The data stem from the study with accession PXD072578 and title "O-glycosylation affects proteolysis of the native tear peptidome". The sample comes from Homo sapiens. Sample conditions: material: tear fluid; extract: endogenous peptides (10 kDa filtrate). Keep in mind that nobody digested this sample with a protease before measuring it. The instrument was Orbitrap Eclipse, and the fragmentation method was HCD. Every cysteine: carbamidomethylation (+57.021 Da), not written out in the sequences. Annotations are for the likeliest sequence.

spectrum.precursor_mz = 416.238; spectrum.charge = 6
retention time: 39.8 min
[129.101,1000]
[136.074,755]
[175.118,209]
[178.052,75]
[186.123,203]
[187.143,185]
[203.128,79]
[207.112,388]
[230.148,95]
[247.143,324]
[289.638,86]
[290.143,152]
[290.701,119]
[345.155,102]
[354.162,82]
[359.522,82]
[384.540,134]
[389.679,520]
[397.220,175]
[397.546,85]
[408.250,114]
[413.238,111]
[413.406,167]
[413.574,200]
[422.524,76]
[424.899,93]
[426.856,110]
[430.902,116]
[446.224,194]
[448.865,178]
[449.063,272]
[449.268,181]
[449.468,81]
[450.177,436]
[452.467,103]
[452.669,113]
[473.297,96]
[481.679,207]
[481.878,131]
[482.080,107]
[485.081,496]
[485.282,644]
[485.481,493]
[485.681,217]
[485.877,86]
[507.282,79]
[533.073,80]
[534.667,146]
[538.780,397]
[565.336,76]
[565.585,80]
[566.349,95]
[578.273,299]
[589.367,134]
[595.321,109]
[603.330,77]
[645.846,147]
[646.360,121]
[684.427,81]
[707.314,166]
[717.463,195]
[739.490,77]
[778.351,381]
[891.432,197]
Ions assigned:
* 136.074 = immonium Y
* 175.118 = y(1)
* 186.123 = internal-GK
* 207.112 = a(2)
* 230.148 = internal-TK
* 289.638 = y(4) 2+
* 290.143 = y(2)
* 345.155 = y(5)-H2O 2+
* 354.162 = y(5) 2+
* 359.522 = y(9) 3+
* 389.679 = y(6) 2+
* 397.220 = y(10) 3+
* 413.238 = prec-H2O 6+
* 413.406 = prec-NH3 6+
* 413.574 = prec-NH3 6+ iso1
* 430.902 = y(11) 3+
* 446.224 = y(7) 2+
* 450.177 = y(3)
* 507.282 = y(13) 3+
* 534.667 = b(14) 3+
* 538.780 = y(9) 2+
* 578.273 = y(4)
* 595.321 = y(10) 2+
* 645.846 = y(11) 2+
* 707.314 = y(5)
* 778.351 = y(6)
* 891.432 = y(7)
Best hit: AYEKRVLITKTLGKIAEKCDR, confident, 99%
Molecular formula: C109H190N32O32S
Calculated monoisotopic mass: 2491.3945 Da
Matched intensity: 47%
Backbone bonds with an ion: 11 of 20
Source protein: Secretoglobin family 1D member 1 (SCGB1D1, O95968)
Species: Homo sapiens
Observed mass: 2491.384 Da
Residues the ladder does not order: A1-I8, T9-K10, G13-K14